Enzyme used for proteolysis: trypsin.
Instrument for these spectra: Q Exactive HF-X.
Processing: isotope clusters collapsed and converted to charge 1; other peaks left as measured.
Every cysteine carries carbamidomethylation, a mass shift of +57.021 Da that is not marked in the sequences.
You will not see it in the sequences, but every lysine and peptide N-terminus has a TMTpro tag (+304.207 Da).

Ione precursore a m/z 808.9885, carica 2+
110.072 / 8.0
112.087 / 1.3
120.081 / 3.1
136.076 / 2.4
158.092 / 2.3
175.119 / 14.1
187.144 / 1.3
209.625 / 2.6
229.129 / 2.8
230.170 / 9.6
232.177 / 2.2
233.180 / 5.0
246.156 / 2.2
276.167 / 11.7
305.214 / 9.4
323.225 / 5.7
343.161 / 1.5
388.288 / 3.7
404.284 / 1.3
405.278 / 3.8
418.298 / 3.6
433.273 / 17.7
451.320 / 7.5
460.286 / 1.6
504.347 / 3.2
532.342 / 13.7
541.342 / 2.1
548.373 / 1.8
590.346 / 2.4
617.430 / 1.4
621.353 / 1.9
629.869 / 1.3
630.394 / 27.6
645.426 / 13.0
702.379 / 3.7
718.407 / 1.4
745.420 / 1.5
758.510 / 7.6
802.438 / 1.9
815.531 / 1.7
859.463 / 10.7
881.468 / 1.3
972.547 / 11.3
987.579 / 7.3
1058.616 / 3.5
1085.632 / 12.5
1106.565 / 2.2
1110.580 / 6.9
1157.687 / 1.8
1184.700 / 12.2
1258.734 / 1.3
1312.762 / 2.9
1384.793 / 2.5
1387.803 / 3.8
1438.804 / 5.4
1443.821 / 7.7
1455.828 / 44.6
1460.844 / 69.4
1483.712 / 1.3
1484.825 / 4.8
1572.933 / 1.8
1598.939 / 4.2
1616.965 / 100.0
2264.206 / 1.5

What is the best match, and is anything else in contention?
QVILGGDAVTIAR
Posterior probability: 99%

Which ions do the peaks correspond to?
175.119 is y1 +R; 246.156 is y2 +A; 460.286 is y4 +TI; 630.394 is y6 +AV; 745.420 is y7 +D; 802.438 is y8 +G; 859.463 is y9 +G; 972.547 is y10 +L; 1085.632 is y11 +I; 1184.700 is y12 +V; 433.273 is b1 +Q; 532.342 is b2 +V; 645.426 is b3 +I; 758.510 is b4 +L; 815.531 is b5 +G; 987.579 is b7 +GD; 1058.616 is b8 +A; 1157.687 is b9 +V; 1258.734 is b10 +T; 158.092 is y1-NH3; 229.129 is y2-NH3; 541.342 is y5-H2O; 405.278 is a1; 504.347 is a2; 617.430 is a3; 1616.965 is precursor; 343.161 is internal LGGD; 112.087 is R-NH3 immonium; 305.214 is intact tag

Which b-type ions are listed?
b1, b2, b3, b4, b5, b7, b8, b9 and b10.